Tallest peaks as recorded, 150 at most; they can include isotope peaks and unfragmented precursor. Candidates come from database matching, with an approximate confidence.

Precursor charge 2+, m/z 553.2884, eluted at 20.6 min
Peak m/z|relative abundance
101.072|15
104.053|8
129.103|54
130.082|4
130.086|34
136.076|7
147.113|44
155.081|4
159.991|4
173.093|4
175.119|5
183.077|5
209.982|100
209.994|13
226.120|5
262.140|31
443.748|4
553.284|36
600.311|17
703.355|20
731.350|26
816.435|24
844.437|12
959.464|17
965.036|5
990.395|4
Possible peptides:
#1 IRDQSMIDK - 98%
Monoisotopic mass: 1104.5597 Da
Error: +2.3 ppm
Matched intensity: 55%
Observed mass: 1104.562 Da
Residues whose order the peaks leave open: I1-S5
Peak annotations: 129.10 [y1-H2O] | 147.11 [y1] | 130.09 [y1-NH3] | 262.14 [y2] | 731.35 [b6] | 703.36 [a6] | 600.31 [b5] | 959.46 [b8] | 101.07 [imm. Q] | 844.44 [b7] | 104.05 [imm. M]

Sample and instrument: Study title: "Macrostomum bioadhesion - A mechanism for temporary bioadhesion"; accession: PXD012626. Sample from Macrostomum lignano. Sample conditions: strain: DV1; material: tail tissue; extract: deglycosylated. Protein digestion was performed with trypsin. Acquisition: HCD on Q Exactive.